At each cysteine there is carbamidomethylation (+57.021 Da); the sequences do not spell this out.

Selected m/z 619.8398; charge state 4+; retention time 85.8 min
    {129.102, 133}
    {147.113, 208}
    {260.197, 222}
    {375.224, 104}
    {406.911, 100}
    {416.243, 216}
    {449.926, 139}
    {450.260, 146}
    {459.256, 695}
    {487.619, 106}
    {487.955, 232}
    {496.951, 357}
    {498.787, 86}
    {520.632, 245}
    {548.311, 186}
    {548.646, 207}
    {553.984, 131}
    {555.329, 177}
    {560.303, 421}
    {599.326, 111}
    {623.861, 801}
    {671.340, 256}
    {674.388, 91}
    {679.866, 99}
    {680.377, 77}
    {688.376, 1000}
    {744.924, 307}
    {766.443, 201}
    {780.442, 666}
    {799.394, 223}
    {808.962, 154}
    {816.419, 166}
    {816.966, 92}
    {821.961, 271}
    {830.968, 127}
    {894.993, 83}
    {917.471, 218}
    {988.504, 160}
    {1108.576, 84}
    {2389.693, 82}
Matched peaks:
y1	147.113
y2	260.197
y3	375.224
y5	560.303
y7	816.419
y8	917.471
y9	988.504
b5	599.326
b8++	498.787
b9++	555.329
b10++	623.861
b10+++	416.243
b11++	688.376
b11+++	459.256
b12++	744.924
b12+++	496.951
b13++	780.442
b13+++	520.632
b14++	830.968
b15++	894.993
y1-H2O	129.102
y6-NH3	671.340
y7-NH3	799.394
b11-NH3++	679.866
b14-H2O++	821.961
What it could be:
1. (+43.01)-TRGQLIQRLHELATQQGQDLK - 45%
2. another sequence or form - 55%
Measured neutral mass: 2475.330 Da

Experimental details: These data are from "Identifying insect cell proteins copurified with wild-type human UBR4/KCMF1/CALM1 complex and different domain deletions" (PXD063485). Derived from Trichoplusia ni. Conditions of this sample: strain: High Five cells; material: purified recombinant human UBR4/KCMF1/CALM1 complex with copurified insect proteins; extract: HisTrap affinity and size-exclusion purification. Protease: trypsin. The mass spectrometer used was Orbitrap Exploris 480, with HCD as the fragmentation method.